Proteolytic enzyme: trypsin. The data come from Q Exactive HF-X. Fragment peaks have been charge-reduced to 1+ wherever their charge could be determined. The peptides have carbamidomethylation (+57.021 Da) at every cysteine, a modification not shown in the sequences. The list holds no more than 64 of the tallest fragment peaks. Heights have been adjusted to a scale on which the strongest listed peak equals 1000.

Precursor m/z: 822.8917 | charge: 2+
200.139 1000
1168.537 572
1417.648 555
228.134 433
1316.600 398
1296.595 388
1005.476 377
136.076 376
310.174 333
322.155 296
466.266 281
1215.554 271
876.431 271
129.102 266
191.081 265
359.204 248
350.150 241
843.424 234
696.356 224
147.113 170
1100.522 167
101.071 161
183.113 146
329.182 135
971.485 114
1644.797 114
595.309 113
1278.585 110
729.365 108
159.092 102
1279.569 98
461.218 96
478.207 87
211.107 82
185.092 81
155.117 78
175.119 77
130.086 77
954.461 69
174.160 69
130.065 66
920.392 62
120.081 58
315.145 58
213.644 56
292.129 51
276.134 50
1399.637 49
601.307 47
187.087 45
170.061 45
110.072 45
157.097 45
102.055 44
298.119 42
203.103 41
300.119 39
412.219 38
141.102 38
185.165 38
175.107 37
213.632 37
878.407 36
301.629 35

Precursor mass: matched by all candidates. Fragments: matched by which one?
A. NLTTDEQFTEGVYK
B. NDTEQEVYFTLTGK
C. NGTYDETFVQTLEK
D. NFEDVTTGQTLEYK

Chosen: A (NLTTDEQFTEGVYK). b and y ions matched: 13 for A, 1 for B, 1 for C and 2 for D.

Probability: 0.99
Peaks accounted for:
101.071,imm. Q
102.055,imm. E
120.081,imm. F
129.102,y1-H2O
130.086,y1-NH3
136.076,imm. Y
147.113,y1
157.097,int. GV
175.107,int. TT-CO
185.092,int. TT-H2O
200.139,a2
203.103,int. TT
211.107,b2-NH3
228.134,b2
276.134,int. QF
310.174,y2
329.182,b3
412.219,b4-H2O
466.266,y4
595.309,y5
696.356,y6
843.424,y7
954.461,y8-NH3
971.485,y8
1100.522,y9
1215.554,y10
1316.600,y11
1399.637,y12-H2O
1417.648,y12